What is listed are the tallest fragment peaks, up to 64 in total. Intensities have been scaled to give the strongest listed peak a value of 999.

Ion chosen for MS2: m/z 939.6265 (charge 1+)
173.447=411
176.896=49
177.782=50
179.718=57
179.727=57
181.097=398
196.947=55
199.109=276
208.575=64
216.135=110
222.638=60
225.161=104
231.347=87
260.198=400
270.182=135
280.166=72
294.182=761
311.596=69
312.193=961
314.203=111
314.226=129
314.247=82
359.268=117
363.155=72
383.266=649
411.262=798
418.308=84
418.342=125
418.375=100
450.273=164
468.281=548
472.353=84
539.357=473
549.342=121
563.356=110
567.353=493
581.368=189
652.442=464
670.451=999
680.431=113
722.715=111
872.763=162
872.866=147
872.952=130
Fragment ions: y2+ (260.198), b3+ (270.182), IPT-H2O internal (294.182), IPT internal (312.193), y3+ (359.268), VIPT internal (411.262), b5-H2O+ (450.273), b5+ (468.281), y4+ (472.353), PTLVK internal (539.357), b6-H2O+ (563.356), b6+ (581.368), y6-H2O+ (652.442), y6+ (670.451), b7+ (680.431)
Peptide call: GVIPTLVKL
Probability: 0.99
Lower-ranked matches: none
Explained intensity: 59%
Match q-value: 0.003
Observed mass: 938.619 Da

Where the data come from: The sample material stems from Homo sapiens. Protease digestion: not performed. Run on Orbitrap Fusion.